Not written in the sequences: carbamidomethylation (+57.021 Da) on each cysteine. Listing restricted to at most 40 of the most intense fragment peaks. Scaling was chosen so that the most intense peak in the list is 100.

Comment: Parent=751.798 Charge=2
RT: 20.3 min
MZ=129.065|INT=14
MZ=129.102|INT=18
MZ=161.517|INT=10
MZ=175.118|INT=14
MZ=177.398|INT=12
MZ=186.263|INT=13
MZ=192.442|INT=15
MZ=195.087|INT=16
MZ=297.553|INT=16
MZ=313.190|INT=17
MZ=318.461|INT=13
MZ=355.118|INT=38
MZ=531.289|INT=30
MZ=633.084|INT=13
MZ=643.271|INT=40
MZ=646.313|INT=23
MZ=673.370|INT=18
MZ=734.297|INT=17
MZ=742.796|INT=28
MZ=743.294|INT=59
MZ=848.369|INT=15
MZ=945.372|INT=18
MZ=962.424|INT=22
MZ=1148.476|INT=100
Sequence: CGHGENSDDLNER (99%)
Modified residues: only the fixed ones
Formula: C56H87N21O26S
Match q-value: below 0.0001
Protein match: Phosphatidylinositol-3,5-bisphosphate 3-phosphatase MTMR3 (MTMR3, Q13615)
Residues: 460-472
Observed mass: 1501.581 Da
What each peak is: 1148.476 y_10, 643.271 y_11^2+, 355.118 b_3, 531.289 y_4, 742.796 prec-H2O^2+, 646.313 y_5, 962.424 y_8, 195.087 GH internal, 848.369 y_7, 175.118 y_1

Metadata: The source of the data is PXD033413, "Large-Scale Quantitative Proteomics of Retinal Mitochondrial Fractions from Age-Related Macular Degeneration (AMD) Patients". Species: Homo sapiens. Experimental condition: material: retinal pigment epithelium, organelle-enriched fraction; clinical group: no AMD (Minnesota Grading System stage 1). Peptides were generated by digestion with trypsin. The experiment used Orbitrap Fusion Lumos as its mass spectrometer.